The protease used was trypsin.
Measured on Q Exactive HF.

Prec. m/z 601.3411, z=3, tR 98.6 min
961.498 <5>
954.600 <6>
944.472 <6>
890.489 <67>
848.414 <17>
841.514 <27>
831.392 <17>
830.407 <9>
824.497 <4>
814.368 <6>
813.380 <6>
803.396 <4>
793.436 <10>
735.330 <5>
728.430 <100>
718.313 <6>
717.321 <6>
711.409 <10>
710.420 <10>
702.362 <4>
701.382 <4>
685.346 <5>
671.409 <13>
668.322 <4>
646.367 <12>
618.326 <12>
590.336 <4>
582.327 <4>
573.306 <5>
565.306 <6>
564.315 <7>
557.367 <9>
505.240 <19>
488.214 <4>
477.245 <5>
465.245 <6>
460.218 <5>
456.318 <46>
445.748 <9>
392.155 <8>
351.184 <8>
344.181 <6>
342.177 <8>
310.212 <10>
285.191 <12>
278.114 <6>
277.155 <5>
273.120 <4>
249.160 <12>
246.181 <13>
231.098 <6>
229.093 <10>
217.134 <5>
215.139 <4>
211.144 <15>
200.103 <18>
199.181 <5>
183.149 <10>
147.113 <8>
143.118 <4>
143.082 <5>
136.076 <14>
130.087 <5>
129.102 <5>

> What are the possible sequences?
IYNNITELIGNTPIVK - very strong, 99%

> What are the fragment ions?
147.113 (y1) | 246.181 (y2) | 456.318 (y4) | 557.367 (y5) | 671.409 (y6) | 728.430 (y7) | 841.514 (y8) | 954.600 (y9) | 277.155 (b2) | 505.240 (b4) | 618.326 (b5) | 848.414 (b7) | 961.498 (b8) | 129.102 (y1-H2O) | 130.087 (y1-NH3) | 710.420 (y7-H2O) | 711.409 (y7-NH3) | 488.214 (b4-NH3) | 830.407 (b7-H2O) | 831.392 (b7-NH3) | 944.472 (b8-NH3) | 249.160 (a2) | 477.245 (a4) | 183.149 (int PI-CO) | 211.144 (int PI) | 215.139 (int IT) | 229.093 (int NN) | 231.098 (int TE) | 273.120 (int GNT) | 278.114 (int YN) | 310.212 (int PIV) | 342.177 (int NNI) | 344.181 (int ITE) | 392.155 (int YNN) | 136.076 (imm Y)
Further peaks fit a co-eluting peptide: AAGLPFGPLFGR, charge 2, m/z 601.84; its peaks: 143.082 (b2) | 200.103 (b3) | 646.367 (y6) | 793.436 (y7) | 890.489 (y8)